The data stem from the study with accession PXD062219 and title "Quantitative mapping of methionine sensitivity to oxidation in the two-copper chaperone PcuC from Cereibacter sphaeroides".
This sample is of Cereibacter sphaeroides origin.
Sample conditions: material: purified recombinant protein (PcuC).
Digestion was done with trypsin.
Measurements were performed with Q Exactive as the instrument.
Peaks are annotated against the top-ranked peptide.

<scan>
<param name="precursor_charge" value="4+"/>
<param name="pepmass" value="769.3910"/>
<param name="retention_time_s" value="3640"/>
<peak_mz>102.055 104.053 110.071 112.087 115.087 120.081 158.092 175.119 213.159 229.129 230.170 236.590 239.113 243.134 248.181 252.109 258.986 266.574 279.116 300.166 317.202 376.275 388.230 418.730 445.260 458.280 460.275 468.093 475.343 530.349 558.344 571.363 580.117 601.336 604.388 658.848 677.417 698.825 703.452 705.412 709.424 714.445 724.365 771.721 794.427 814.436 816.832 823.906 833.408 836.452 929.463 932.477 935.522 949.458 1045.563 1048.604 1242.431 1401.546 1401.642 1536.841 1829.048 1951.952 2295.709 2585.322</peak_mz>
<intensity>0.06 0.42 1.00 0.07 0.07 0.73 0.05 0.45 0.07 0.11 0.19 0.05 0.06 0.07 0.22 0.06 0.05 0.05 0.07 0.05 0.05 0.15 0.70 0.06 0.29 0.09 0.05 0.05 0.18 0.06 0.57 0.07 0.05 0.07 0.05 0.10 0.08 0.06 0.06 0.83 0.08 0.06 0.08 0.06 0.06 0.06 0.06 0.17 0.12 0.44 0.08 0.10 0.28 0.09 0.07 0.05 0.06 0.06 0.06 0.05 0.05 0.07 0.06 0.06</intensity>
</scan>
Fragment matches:
175.119  y1 +R
388.230  y4 +AAA
833.408  y9
932.477  y10 +V
1045.563  y11 +L
601.336  y12++ +R
658.848  y13++ +D
823.906  y17++
949.458  y19++ +NH
317.202  b1 +[+229.1629]-S
445.260  b3 +GA
558.344  b4 +I
705.412  b5 +F
836.452  b6 +M
935.522  b7 +V
1048.604  b8 +I
158.092  y1-NH3
229.129  y2-NH3
300.166  y3-NH3
530.349  a4
677.417  a5
213.159  int(VI)
243.134  int(IE)
252.109  int(NH)
279.116  int(FM)
102.055  imm. E
104.053  imm. M
110.071  imm. H
112.087  imm. R-NH3
120.081  imm. F
230.170  whole tag
Candidate peptides:
1) [+229.1629]-SGAIFMVIENHGASDDRLVSAATDAAAR - confident
Molecular formula: C127[13C]4H213N38[15N]O44S; Monoisotopic mass: 3073.5454 Da; Explained intensity: 76%; Backbone bonds with an ion: 16 of 27; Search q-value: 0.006; Protein: Copper chaperone PCu(A)C (D1114_16400, A0AAX1UHT2); Measured neutral mass: 3073.535 Da; Specificity: one end was not made by the enzyme